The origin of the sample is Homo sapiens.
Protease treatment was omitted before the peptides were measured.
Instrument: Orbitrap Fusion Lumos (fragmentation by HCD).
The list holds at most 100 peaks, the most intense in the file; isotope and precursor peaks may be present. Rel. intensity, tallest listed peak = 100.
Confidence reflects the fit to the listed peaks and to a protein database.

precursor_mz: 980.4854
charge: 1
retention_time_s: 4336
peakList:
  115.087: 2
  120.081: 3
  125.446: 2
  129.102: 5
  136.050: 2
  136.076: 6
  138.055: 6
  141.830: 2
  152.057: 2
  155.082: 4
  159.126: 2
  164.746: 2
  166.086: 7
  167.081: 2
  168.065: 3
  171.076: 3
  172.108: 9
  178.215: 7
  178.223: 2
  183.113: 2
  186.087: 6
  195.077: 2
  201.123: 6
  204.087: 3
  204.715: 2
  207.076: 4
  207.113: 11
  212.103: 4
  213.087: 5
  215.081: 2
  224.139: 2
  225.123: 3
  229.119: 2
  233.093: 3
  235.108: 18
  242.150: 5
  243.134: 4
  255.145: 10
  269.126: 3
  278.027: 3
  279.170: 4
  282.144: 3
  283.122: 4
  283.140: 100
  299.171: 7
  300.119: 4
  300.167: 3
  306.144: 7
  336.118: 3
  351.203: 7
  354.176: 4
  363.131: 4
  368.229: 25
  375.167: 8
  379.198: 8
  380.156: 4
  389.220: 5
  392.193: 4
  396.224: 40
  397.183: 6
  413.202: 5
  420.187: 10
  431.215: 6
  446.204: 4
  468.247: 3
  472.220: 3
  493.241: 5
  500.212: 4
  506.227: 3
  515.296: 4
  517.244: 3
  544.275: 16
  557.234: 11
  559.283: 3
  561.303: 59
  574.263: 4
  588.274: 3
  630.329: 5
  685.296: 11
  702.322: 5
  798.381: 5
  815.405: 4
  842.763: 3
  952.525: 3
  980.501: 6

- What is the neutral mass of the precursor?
  From (m/z − 1.00728) × 1 we get 979.478 Da.

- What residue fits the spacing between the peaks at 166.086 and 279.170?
  Observed difference: 113.084. Matching residue: leucine or isoleucine (L/I). Residue mass: 113.084.

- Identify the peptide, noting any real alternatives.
  YAANPGQLF
Assignment confidence: near certain, 99%

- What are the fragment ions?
  283.140: int ANP
561.303: y5
396.224: int PGQL
235.108: b2
544.275: y5-NH3
557.234: b6-NH3
685.296: b7-NH3
207.113: a2
420.187: b4
306.144: b3
299.171: int GQL
166.086: y1
136.076: immonium Y
397.183: int NPGQ
389.220: y3-H2O
702.322: b7
798.381: b8-NH3
279.170: y2
815.405: b8
500.212: b5-NH3
574.263: b6
354.176: int AANP
392.193: a4
269.126: int NPG
120.081: immonium F
517.244: b5

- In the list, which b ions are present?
  b2, b3, b4, b5, b6, b7 and b8.

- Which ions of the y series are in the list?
  y1, y2 and y5.

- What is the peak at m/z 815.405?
  The ion observed at m/z 815.405 is b8. It represents the first 8 residues (YAANPGQL), charge 1+.